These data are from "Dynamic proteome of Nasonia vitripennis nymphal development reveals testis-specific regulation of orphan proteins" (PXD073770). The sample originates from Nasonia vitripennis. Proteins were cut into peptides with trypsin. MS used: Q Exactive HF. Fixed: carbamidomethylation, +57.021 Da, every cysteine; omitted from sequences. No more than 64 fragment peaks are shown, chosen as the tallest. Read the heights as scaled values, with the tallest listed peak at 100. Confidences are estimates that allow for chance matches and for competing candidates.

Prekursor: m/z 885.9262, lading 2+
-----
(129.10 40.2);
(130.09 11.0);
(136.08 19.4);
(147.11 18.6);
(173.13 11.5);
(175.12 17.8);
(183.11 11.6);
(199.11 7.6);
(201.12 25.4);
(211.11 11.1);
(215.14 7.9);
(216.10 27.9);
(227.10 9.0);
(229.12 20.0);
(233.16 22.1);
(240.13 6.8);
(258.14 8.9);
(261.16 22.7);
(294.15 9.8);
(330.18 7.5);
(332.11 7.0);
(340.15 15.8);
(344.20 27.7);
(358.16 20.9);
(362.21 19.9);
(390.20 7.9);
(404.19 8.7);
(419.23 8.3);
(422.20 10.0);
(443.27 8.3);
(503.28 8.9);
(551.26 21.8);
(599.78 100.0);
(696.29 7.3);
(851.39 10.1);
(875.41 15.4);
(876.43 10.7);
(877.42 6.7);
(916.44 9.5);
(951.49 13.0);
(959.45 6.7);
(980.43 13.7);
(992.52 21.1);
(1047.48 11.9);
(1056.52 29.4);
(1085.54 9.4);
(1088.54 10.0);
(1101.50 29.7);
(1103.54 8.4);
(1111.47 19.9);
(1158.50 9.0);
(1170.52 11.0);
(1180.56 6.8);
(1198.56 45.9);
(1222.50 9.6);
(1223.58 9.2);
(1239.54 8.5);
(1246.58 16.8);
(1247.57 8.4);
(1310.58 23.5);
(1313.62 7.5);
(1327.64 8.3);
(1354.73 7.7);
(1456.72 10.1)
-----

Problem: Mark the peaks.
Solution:
| m/z | ion |
|---|---|
| 147.11 | y1+ +K |
| 294.15 | y2+ +M(ox) |
| 422.20 | y3+ +Q |
| 851.39 | y7+ |
| 980.43 | y8+ +E |
| 1111.47 | y9+ +M |
| 1239.54 | y10+ +Q |
| 1310.58 | y11+ +A |
| 261.16 | b2+ +IF |
| 362.21 | b3+ +T |
| 129.10 | y1-H2O+ |
| 130.09 | y1-NH3+ |
| 404.19 | y3-H2O+ |
| 1047.48 | y9-CH4SO+ |
| 1222.50 | y10-NH3+ |
| 344.20 | b3-H2O+ |
| 443.27 | b4-H2O+ |
| 233.16 | a2+ |
| 419.23 | FTVA internal |

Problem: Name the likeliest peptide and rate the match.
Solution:
  IFTVAQMEDNSIQM(ox)K [firm, 99%]